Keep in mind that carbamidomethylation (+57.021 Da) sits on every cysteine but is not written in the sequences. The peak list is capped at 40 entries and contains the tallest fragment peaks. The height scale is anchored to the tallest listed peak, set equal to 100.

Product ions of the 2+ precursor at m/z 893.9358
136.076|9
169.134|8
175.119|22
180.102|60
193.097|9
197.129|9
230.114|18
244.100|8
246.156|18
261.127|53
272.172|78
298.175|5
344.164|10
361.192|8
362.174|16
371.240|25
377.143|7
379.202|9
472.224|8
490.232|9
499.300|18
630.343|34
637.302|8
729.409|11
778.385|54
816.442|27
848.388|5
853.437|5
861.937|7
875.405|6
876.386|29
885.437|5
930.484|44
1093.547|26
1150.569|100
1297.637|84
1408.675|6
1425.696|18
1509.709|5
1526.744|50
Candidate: LM[+15.9949]TQFGYNSVMQVPR
Conf.: secure, 99%
Modifications: oxidation on M2
Calculated monoisotopic mass: 1785.8542 Da
Precursor error: +1.6 ppm
Source protein: Large ribosomal subunit protein uL5 (rplE, Q7MYG3)
Protein positions: 16-30
Taxon: Photorhabdus laumondii
Residues the ladder does not order: L1-M2
Peaks accounted for:
m/z 175.119: y(1)
m/z 272.172: y(2)
m/z 371.240: y(3)
m/z 499.300: y(4)
m/z 630.343: y(5)
m/z 729.409: y(6)
m/z 816.442: y(7)
m/z 930.484: y(8)
m/z 1093.547: y(9)
m/z 1150.569: y(10)
m/z 1297.637: y(11)
m/z 1425.696: y(12)
m/z 1526.744: y(13)
m/z 261.127: b(2)
m/z 362.174: b(3)
m/z 490.232: b(4)
m/z 637.302: b(5)
m/z 1408.675: y(12)-NH3
m/z 1509.709: y(13)-NH3
m/z 197.129: b(2)-CH4SO
m/z 298.175: b(3)-CH4SO
m/z 344.164: b(3)-H2O
m/z 472.224: b(4)-H2O
m/z 861.937: precursor-CH4SO²⁺
m/z 230.114: int(TQ)
m/z 136.076: Y immonium

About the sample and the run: Organism(s): Photorhabdus laumondii. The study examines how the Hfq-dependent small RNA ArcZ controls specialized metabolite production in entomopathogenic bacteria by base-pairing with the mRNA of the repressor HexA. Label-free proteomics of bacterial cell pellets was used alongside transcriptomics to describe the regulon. The peptides come from proteins digested with trypsin. Note that the instrument was Q Exactive.